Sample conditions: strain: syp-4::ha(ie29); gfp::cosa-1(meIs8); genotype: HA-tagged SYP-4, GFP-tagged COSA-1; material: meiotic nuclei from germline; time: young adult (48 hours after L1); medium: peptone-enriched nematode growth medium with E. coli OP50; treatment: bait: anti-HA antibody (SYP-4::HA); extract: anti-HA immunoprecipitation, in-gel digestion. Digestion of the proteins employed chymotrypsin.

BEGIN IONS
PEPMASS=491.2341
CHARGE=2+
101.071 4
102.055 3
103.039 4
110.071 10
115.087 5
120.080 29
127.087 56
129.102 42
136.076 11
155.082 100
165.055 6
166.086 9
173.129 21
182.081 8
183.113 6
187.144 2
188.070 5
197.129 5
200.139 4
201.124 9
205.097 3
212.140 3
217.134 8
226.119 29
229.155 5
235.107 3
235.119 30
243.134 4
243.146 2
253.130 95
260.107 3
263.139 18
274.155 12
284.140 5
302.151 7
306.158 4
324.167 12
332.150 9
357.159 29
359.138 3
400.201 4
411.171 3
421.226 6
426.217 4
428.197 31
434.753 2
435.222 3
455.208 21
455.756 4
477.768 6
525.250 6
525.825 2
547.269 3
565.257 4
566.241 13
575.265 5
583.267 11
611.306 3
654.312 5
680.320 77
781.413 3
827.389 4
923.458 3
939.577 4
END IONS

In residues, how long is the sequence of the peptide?
Residue count: 9.

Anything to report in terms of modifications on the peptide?
No.

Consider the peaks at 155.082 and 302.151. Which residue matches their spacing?
Difference 147.069, in line with phenylalanine (F) (residue mass 147.068).

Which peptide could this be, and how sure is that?
GPFPQMAPH
Posterior probability: 99%

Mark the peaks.
imm. Q	101.071
imm. H	110.071
imm. F	120.080
a2	127.087
b2	155.082
PQ internal	226.119
y2-H2O	235.119
y2	253.130
QM internal	260.107
a3	274.155
b3-H2O	284.140
b3	302.151
y3-H2O	306.158
y3	324.167
y6-NH3++	332.150
PQM internal	357.159
PQMA internal	428.197
y4	455.208
PQMAP internal	525.250
y5-NH3	566.241
y5	583.267
y6	680.320
y7	827.389

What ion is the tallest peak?
Peak at m/z 155.082, assigned b2: the first 2 residues (GP), charge 1+.